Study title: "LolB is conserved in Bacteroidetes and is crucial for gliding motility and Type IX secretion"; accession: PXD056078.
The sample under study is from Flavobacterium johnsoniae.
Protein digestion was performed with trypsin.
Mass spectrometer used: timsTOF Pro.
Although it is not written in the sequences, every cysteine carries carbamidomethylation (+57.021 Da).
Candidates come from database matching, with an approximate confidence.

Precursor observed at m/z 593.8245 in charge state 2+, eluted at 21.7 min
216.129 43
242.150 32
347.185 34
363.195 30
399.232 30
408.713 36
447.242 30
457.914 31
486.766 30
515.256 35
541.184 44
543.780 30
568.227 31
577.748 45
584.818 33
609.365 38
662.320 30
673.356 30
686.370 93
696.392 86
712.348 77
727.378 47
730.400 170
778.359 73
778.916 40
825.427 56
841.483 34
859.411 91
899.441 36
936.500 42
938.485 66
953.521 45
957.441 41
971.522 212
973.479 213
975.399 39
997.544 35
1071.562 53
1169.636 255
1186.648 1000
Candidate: SKFQSVYLSK, fairly confident
Formula: C55H87N13O16 | Theoretical neutral mass: 1185.6394 Da | Mass error: -4.1 ppm | Explained intensity: 43% | Bonds covered: 4 of 9 | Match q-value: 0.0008 | Neutral mass: 1185.634 Da | Residues the ladder does not order: S1-K2, F3-Q4, V6-L8, S9-K10
Interpreted peaks:
* 1186.65 = precursor
* 971.52 = y8
* 696.39 = y6
* 953.52 = b8
* 936.50 = b8-NH3
* 609.37 = y5
* 584.82 = precursor-H2O++